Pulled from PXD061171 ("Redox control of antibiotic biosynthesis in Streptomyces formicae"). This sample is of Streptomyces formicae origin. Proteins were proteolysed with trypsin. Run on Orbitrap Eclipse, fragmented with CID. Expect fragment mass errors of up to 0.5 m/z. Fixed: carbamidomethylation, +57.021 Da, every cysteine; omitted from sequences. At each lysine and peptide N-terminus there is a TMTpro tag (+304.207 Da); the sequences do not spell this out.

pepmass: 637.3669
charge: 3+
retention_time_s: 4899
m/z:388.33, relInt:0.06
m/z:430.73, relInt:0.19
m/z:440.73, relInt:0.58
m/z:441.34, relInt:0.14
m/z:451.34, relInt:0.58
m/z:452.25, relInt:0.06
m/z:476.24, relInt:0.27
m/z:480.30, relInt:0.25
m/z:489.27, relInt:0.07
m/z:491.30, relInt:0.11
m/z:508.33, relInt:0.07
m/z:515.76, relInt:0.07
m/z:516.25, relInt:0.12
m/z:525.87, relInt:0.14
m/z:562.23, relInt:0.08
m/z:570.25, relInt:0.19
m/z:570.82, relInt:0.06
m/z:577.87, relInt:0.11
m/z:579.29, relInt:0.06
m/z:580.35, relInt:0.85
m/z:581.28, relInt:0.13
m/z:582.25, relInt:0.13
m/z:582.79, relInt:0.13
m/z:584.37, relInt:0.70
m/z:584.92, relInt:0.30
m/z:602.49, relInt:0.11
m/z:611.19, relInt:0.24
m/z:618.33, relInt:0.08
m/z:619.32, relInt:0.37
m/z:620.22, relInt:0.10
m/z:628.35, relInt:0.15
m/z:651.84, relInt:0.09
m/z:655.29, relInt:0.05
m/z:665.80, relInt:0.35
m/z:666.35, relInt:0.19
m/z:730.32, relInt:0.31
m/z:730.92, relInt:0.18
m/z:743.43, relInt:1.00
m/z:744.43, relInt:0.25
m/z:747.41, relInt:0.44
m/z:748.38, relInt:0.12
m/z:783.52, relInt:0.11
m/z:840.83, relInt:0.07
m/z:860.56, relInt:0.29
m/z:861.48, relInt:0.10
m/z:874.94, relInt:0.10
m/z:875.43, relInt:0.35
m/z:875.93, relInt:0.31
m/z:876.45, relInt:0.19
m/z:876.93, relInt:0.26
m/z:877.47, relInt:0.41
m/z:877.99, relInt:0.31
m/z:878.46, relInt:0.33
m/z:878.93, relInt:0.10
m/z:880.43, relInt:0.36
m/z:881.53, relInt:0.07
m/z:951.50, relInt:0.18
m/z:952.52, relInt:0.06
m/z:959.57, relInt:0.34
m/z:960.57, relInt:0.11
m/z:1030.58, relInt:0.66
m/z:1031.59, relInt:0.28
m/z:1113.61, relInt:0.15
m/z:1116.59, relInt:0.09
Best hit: AIEEIVAHYEK
Confidence in the match: confident, 99%
Close rivals: none close
Mods: only the fixed ones; Elemental formula: C75[13C]14H142N16[15N]4O25; Calculated monoisotopic mass: 1909.0806 Da; Mass error: -0.9 ppm; Share of listed intensity explained: 61%; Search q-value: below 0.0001; Precursor neutral mass: 1909.079 Da
Assigned peaks: y(3) 743.43; y(2) 580.35; b(8)^2 584.37; b(7) 1030.58; y(1) 451.34; y(4)^2 440.73; b(4) 747.41; y(4) 880.43; b(9)^2 665.80; b(6) 959.57; b(10)^2 730.32; b(5) 860.56; b(7) iso1 1031.59; y(5)^2 476.24; b(6)^2 480.30; y(3) iso1 744.43; b(5)^2 430.73; y(5) 951.50; y(6)^2 525.87; y(7)^2 582.25; y(2) iso1 581.28; b(4) iso1 748.38; b(6) iso1 960.57; b(5) iso1 861.48; b(3) 618.33; b(2) 489.27; b(7)^2 515.76; y(4) iso1 881.53; y(5) iso1 952.52; y(1) iso1 452.25